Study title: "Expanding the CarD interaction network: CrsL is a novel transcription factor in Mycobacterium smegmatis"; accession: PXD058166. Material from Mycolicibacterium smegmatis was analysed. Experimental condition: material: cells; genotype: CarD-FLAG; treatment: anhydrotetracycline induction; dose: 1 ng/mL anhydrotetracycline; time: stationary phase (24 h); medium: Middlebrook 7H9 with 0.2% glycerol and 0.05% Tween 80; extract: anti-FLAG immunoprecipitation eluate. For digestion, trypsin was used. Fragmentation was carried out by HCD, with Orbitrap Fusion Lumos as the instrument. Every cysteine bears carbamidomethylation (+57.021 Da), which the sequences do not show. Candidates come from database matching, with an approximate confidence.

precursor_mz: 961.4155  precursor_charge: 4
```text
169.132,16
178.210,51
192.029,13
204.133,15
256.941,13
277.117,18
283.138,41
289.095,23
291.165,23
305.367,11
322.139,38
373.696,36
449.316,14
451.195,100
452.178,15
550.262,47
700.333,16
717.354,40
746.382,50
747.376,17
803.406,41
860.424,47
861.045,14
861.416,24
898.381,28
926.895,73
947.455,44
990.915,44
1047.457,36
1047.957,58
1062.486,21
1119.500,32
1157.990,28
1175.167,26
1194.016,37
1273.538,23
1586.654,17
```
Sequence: SAYPGQITSNMFCAGYLEGGKDSCQ[+0.9840]GDSGGPVVCSGK
Estimated confidence: 75%
Competing matches: SAYPGQITSN[+0.9840]MFCAGYLEGGKDSCQGDSGGPVVCSGK - 5%
Same sequence; the site is what is uncertain.
Neutral mass: 3841.633 Da
Fragment ions, taking the likeliest candidate: 451.195 is y4, 926.895 is y19++, 1047.957 is y21++, 746.382 is y7, 550.262 is y5, 860.424 is y9, 947.455 is y10, 803.406 is y8, 283.138 is internal-PGQ, 717.354 is b7, 322.139 is b3, 373.696 is y7++, 1119.500 is y12, 898.381 is y18++, 1157.990 is y23++, 289.095 is internal-CAG, 291.165 is y3, 1273.538 is y25++, 1062.486 is y11, 700.333 is b7-NH3, 204.133 is y2